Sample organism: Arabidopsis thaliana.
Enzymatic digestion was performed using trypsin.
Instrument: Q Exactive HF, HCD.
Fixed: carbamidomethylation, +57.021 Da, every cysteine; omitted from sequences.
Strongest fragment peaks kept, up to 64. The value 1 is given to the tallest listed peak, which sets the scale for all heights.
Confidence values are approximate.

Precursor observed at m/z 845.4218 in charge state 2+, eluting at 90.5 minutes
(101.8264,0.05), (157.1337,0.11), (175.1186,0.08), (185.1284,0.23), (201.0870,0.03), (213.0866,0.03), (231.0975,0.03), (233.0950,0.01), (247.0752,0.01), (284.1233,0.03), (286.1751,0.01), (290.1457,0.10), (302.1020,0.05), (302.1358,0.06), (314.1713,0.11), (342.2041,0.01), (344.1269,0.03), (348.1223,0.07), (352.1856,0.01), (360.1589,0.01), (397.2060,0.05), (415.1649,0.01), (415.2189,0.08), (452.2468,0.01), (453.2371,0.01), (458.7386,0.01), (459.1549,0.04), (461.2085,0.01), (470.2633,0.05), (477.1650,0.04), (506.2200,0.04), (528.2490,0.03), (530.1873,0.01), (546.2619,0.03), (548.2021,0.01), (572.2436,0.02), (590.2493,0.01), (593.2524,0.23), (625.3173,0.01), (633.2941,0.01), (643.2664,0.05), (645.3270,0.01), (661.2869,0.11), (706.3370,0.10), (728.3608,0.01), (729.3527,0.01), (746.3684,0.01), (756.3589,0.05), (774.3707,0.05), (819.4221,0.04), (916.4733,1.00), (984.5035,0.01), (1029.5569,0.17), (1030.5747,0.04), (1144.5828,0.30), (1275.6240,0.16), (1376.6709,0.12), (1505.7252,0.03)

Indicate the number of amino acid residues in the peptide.
15 residues long.

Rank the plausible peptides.
LAETMDLPIISTDDR (confident)

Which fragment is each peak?
157.1337 [a2], 175.1186 [y1], 185.1284 [b2], 201.0870 [internal-AE], 213.0866 [internal-ET-H2O], 231.0975 [internal-ET], 233.0950 [internal-TM], 247.0752 [internal-MD], 284.1233 [internal-AET-H2O], 286.1751 [a3], 290.1457 [y2], 302.1358 [internal-AET], 314.1713 [b3], 348.1223 [internal-TMD], 360.1589 [internal-MDL], 397.2060 [b4-H2O], 415.2189 [b4], 458.7386 [y8²⁺], 461.2085 [internal-TMDL], 477.1650 [internal-ETMD], 506.2200 [y4], 528.2490 [b5-H2O], 546.2619 [b5], 593.2524 [y5], 633.2941 [a6], 661.2869 [b6], 706.3370 [y6], 756.3589 [b7-H2O], 774.3707 [b7], 819.4221 [y7], 916.4733 [y8], 984.5035 [b9], 1029.5569 [y9], 1144.5828 [y10], 1275.6240 [y11], 1376.6709 [y12], 1505.7252 [y13]